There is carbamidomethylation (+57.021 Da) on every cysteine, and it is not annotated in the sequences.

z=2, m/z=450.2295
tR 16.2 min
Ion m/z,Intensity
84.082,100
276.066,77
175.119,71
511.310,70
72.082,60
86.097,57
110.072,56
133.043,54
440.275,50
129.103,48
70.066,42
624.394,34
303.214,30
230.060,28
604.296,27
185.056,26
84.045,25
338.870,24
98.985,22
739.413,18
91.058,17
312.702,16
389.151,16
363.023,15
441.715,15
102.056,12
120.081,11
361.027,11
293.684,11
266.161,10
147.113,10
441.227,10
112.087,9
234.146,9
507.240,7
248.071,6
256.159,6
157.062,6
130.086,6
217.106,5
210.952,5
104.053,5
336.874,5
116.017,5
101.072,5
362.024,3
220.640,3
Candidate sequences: {"CDLAHKR": "99%"}
Modifications: only the fixed ones
Elemental formula: C36H62N14O11S
Theoretical neutral mass: 898.4443 Da
Precursor mass error: +0.1 ppm
Intensity explained: 61%
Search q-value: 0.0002
Order taken from the database: none
Matched peaks:
* 175.119 = y1
* 303.214 = y2
* 440.275 = y3
* 511.310 = y4
* 256.159 = y4(2+)
* 624.394 = y5
* 312.702 = y5(2+)
* 739.413 = y6
* 276.066 = b2
* 389.151 = b3
* 133.043 = a1
* 248.071 = a2
* 441.227 = p-H2O(2+)
* 441.715 = p-NH3(2+)
* 266.161 = internal-HK
* 84.082 = imm K-NH3
* 86.097 = imm L/I
* 110.072 = imm H
* 112.087 = imm R-NH3

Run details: The sample comes from Arabidopsis thaliana. Conditions of this sample: strain: Col-0; material: roots; treatment: naphthyl acetic acid; dose: 5 µM; time: 3 days after treatment (17 days growth); medium: 0.3x Murashige and Skoog, 1% sucrose, liquid; extract: anti-GFP co-immunoprecipitation of crosslinked microsomes. Protein digestion was performed with trypsin. Instrument used: Q Exactive.